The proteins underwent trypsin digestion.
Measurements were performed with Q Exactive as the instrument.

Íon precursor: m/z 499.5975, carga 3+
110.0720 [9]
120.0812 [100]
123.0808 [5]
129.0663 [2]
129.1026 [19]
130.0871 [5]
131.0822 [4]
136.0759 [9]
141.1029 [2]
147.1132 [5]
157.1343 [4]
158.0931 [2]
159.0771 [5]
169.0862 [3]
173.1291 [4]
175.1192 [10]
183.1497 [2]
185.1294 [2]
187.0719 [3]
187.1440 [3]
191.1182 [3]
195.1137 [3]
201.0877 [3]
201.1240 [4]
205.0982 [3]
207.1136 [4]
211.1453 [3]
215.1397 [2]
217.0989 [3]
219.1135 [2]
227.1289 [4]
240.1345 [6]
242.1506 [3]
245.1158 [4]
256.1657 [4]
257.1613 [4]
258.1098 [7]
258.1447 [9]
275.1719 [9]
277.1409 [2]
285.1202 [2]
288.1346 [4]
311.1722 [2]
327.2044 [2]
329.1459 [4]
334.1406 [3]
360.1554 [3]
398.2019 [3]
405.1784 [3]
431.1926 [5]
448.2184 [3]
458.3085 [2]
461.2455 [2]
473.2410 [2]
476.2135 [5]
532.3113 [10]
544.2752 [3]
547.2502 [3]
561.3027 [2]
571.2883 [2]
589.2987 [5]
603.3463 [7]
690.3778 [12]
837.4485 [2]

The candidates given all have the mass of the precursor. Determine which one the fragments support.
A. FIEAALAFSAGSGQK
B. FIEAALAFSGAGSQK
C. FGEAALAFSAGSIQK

Answer: C
b and y ions with a match: 3 for A, 3 for B and 11 for C.

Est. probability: 99%
Fragment assignments: y1+ = 147.11, y2+ = 275.17, y5+ = 532.31, y6+ = 603.35, y7+ = 690.38, y8+ = 837.45, b2+ = 205.10, b3+ = 334.14, b4+ = 405.18, b5+ = 476.21, b6+ = 589.30, y1-H2O+ = 129.10, y1-NH3+ = 130.09, y2-H2O+ = 257.16, y2-NH3+ = 258.14, b6-H2O+ = 571.29, a5+ = 448.22, a6+ = 561.30, internal AG = 129.07, internal SA-CO = 131.08, internal AL-CO = 157.13, internal SA = 159.08, internal SI-CO = 173.13, internal AL = 185.13, internal GE = 187.07, internal AF-CO = 191.12, internal EA = 201.09, internal SI = 201.12, internal AF = 219.11, internal IQ = 242.15, internal AAL = 256.17, internal GEA = 258.11, internal AALA = 327.20, internal GEAA = 329.15, immonium F = 120.08